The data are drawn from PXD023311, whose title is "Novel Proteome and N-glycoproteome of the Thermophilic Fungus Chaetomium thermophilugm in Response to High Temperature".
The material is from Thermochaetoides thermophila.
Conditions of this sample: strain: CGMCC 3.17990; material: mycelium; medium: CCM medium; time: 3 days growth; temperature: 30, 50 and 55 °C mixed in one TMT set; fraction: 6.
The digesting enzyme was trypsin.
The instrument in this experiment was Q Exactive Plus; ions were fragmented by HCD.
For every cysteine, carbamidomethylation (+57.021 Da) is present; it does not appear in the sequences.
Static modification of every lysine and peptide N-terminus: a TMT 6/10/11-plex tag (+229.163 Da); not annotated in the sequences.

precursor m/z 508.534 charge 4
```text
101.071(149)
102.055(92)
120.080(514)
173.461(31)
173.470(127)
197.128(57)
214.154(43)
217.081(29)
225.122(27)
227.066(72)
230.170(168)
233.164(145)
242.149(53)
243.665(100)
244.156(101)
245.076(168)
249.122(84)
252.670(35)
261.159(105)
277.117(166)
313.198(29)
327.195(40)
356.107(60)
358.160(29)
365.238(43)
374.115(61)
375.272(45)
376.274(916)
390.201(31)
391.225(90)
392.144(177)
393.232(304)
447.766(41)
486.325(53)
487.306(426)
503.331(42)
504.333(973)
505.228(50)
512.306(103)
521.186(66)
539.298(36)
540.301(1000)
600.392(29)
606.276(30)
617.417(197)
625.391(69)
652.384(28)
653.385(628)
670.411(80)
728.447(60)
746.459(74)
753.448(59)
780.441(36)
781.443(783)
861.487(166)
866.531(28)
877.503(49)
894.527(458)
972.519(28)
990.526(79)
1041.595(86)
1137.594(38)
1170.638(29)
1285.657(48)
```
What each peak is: y1 +K 376.274 | y2 +Q 504.333 | y2^2 252.670 | y3 +L 617.417 | y4 +E 746.459 | y5 +D 861.487 | y6 +E 990.526 | y7 +F 1137.594 | b1 +Y 393.232 | b2 +F 540.301 | b3 +I 653.385 | b4 +Q 781.443 | b5 +L 894.527 | b6 +F 1041.595 | b7 +E 1170.638 | b8 +D 1285.657 | y2-H2O 486.325 | y2-NH3 487.306 | y2-NH3^2 244.156 | y3-NH3 600.392 | y4-H2O 728.447 | y6-H2O 972.519 | b5-NH3 877.503 | a1 365.238 | a2 512.306 | a3 625.391 | a4 753.448 | a5 866.531 | int. IQ-CO 214.154 | int. ED-CO 217.081 | int. ED-H2O 227.066 | int. FI-CO 233.164 | int. IQ 242.149 | int. ED 245.076 | int. FE-CO 249.122 | int. FI 261.159 | int. FE 277.117 | int. DEL 358.160 | int. LFE 390.201 | int. FED 392.144 | int. LFED 505.228 | int. FEDE 521.186 | imm(Q) 101.071 | imm(E) 102.055 | imm(F) 120.080 | intact tag 230.170
Best hit: YFIQLFEDELQK
Match confidence: 99%
Molecular formula: C91[13C]8H149N17[15N]2O26; Monoisotopic mass: 2030.1130 Da; Intensity explained: 90%; Cleavages seen: 11 of 11; Protein match: Tyrosinase copper-binding domain-containing protein (CTHT_0018720, G0S2W4); Position in protein: 129-140; Organism: Chaetomium thermophilum; Measured neutral mass: 2030.107 Da; Residues whose order the peaks leave open: none